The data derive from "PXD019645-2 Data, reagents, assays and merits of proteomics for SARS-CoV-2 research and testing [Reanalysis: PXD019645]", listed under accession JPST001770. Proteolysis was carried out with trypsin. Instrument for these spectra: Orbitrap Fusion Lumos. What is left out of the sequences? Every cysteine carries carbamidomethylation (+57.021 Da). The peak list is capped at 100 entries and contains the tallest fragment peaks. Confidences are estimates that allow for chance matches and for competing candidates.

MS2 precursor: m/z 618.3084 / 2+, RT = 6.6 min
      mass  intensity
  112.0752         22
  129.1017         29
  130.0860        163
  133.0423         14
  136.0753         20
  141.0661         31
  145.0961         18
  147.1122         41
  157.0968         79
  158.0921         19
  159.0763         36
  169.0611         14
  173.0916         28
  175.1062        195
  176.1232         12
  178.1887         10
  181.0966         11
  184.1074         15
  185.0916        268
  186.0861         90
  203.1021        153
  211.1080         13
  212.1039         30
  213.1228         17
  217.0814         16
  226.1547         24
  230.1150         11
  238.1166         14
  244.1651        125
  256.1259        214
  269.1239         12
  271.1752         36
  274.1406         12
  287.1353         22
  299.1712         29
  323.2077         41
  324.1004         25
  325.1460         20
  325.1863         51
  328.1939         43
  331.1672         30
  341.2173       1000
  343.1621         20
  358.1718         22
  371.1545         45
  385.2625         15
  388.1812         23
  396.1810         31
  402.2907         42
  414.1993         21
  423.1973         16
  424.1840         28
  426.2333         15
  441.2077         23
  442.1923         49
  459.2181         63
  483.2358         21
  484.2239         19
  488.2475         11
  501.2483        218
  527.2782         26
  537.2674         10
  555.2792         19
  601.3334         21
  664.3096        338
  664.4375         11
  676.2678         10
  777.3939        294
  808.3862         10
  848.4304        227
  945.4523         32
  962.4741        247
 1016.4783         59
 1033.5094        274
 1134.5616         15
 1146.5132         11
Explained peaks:
ion	m/z
y1-H2O	129.1017
y1-NH3	130.0860
imm C(cam)	133.0423
imm Y	136.0753
internal-TA-CO	145.0961
y1	147.1122
internal-AN-CO	158.0921
internal-TA	173.0916
a2	175.1062
b2-H2O	185.0916
internal-AN	186.0861
b2	203.1021
y2-H2O	226.1547
y2	244.1651
b3-H2O	256.1259
internal-TAN-H2O	269.1239
b3	274.1406
internal-TAN	287.1353
internal-NAI	299.1712
y3-H2O	323.2077
internal-YC	324.1004
y3	341.2173
internal-TANA	358.1718
b4-NH3	371.1545
b4	388.1812
b5-H2O	441.2077
b5-NH3	442.1923
b5	459.2181
y4-H2O	483.2358
y4-NH3	484.2239
y4	501.2483
b6-NH3	555.2792
y5	664.3096
y6	777.3939
y7	848.4304
y8-NH3	945.4523
y8	962.4741
y9-NH3	1016.4783
y9	1033.5094
y10	1134.5616
Candidate peptides: {"TTANAIYCPPK": "near certain"}
Formula: C54H86N14O17S | Error: +0.5 ppm